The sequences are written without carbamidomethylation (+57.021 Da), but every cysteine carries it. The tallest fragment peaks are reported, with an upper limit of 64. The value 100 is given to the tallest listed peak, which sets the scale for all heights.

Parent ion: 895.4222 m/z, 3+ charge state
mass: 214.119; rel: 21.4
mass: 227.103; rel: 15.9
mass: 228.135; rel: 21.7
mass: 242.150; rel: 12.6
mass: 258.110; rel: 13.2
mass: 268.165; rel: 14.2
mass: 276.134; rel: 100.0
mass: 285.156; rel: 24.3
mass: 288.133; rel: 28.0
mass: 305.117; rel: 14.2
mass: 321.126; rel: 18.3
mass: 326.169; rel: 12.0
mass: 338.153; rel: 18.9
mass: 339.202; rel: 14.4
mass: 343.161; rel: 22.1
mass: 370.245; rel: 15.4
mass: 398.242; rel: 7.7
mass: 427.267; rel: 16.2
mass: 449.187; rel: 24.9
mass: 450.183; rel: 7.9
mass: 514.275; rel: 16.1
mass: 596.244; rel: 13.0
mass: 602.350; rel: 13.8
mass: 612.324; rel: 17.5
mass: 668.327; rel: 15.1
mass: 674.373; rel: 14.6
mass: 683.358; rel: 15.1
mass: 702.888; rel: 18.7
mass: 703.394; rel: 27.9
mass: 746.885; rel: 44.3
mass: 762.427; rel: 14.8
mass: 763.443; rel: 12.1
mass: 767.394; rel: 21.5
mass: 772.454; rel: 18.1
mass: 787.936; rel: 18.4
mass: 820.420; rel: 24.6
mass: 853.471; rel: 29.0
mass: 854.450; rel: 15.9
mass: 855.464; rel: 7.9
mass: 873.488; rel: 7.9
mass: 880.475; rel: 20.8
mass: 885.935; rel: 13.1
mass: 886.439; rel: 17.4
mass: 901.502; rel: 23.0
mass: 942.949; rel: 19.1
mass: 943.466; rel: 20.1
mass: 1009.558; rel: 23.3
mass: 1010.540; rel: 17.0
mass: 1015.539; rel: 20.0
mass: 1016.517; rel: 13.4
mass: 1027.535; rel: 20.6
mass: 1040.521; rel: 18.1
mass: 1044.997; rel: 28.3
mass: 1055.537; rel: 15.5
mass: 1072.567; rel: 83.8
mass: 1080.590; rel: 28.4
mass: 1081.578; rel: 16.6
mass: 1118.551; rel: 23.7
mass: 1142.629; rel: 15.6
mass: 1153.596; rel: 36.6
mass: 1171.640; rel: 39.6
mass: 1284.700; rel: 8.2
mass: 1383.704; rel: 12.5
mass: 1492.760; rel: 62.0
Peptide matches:
#1 (ac)-MFQFGFNMFPEIPRPFNMTYK - fairly confident, 90%
Intensity explained: 25%
Backbone bonds with an ion: 8 of 20
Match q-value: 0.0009
Protein match: Ubiquitin fusion degradation protein 1 homolog (PSYICH_LOCUS8255, A0A9P0GBU5)
Protein's organism: Psylliodes chrysocephalus
Residues the ladder does not order: M1-F2, G5-F6, P10-I12, P13-K21
Labelled peaks:
ion	m/z
b2	321.126
b3	449.187
GFNM internal	450.183
b4	596.244
PRPFN internal	612.324
y12++	746.885
y13++	820.420
y14++	885.935
y14++ isotope	886.439
y15++	942.949
y17++	1044.997
y18++	1118.551
y9	1153.596
y12	1492.760

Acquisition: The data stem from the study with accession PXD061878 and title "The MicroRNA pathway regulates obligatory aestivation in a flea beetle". The sample was taken from Psylliodes chrysocephalus. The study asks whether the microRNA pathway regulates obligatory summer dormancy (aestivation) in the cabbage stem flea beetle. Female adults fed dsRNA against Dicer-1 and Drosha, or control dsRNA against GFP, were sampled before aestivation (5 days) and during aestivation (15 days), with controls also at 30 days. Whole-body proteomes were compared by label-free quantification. The sample: material: whole body, adult females (pool of 4). Peptides were produced with trypsin as the protease. How were the spectra acquired? On Q Exactive, using HCD.